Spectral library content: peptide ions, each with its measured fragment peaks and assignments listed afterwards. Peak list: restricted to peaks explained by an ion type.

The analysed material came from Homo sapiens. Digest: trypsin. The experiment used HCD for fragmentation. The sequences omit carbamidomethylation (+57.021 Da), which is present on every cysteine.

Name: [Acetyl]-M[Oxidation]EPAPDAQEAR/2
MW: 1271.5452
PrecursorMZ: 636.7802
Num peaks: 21
102.055 16 immonium E
141.102 23 internal PA-28
159.076 20 internal DA-28
162.058 10 a1
169.097 20 internal PA
175.119 35 y1
187.071 18 internal DA
190.053 100 b1
246.156 14 y2
255.097 18 b2-64
319.096 15 b2
393.690 40 y7^2+
416.148 10 b3
429.209 11 y8^2+
477.734 17 y9^2+
574.294 22 y5
627.772 11 prec-18^2+
786.372 77 y7
857.409 13 y8
954.462 66 y9
1083.504 13 y10
ID confidence: 99%

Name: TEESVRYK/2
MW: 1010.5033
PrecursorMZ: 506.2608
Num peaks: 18
129.103 6 y1-18
130.087 3 y1-17
147.113 3 y1
203.103 54 a2
231.098 32 b2
283.177 7 y4^2+
382.210 8 y6-18^2+
391.215 2 y6^2+
446.731 10 y7-18^2+
455.735 6 y7^2+
466.278 8 y3
472.253 6 internal ESVR
565.349 7 y4
652.379 43 y5
702.341 6 b6
763.413 12 y6-18
781.422 100 y6
910.466 15 y7
ID confidence: 99%